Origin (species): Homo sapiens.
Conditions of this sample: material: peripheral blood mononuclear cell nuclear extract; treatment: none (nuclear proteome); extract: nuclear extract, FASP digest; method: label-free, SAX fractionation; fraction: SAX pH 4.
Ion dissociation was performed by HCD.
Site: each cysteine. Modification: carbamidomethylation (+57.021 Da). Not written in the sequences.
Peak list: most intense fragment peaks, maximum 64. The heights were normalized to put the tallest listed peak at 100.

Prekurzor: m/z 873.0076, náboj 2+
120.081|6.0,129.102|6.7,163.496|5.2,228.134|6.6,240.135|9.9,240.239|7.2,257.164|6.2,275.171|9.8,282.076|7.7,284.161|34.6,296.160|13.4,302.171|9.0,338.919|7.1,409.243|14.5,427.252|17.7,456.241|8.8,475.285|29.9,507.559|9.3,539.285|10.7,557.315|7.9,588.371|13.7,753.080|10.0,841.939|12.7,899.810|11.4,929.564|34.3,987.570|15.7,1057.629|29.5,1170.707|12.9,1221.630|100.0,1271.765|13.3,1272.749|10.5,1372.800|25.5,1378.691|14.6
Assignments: 275.17 is y2; 475.29 is y4; 588.37 is y5; 929.56 is y8; 1057.63 is y9; 1170.71 is y10; 1271.77 is y11; 1372.80 is y12; 302.17 is b3; 129.10 is y1-H2O; 284.16 is b3-H2O; 456.24 is b5-H2O; 228.13 is int(VQ)
Top candidate: STLATTLQEVLLTVQK 0.99
Modified residues: none
Molecular formula: C77H137N19O26
Calculated monoisotopic mass: 1743.9982 Da
Precursor error: +1.4 ppm
Intensity explained: 44%
Backbone bonds with an ion: 9 of 15
From protein: Granzyme H (GZMH, P20718)
Taxon: Homo sapiens
Observed mass: 1744.001 Da